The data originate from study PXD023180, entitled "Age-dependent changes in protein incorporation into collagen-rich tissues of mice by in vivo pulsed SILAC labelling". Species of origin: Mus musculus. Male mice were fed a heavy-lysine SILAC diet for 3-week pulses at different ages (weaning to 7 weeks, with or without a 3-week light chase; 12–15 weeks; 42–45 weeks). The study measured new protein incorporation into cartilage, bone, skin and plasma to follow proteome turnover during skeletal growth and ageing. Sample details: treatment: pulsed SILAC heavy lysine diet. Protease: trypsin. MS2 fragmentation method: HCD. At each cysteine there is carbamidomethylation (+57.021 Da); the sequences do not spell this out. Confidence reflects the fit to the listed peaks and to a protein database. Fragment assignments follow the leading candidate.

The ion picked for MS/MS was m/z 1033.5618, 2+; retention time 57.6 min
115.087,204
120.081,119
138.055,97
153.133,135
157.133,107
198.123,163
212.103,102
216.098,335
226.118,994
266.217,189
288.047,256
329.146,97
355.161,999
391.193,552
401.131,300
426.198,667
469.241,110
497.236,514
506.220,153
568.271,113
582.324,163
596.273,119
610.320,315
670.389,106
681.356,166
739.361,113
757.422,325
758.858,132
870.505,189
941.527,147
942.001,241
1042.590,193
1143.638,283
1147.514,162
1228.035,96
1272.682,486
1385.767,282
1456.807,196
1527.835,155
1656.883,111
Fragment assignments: 153.13 = y1+; 157.13 = a2+; 266.22 = y2+; 329.15 = int(QEA); 355.16 = int(PQE); 426.20 = int(PQEA); 497.24 = int(PQEAA); 582.32 = a6+; 610.32 = b6+; 670.39 = y6+; 681.36 = b7+; 757.42 = y7+; 870.51 = y8+; 1042.59 = y10+; 1143.64 = y11+; 1272.68 = y12+; 1385.77 = y13+; 1456.81 = y14+; 1527.84 = y15+; 1656.88 = y16+
Candidate peptides:
1. ALPQEAAIETTAISSSMVIK[Label:13C(6)] (0.99)
Mods: a heavy SILAC label on K20 | Calculated monoisotopic mass: 2065.1072 Da | Precursor error: +0.9 ppm | Backbone bonds with an ion: 12 of 19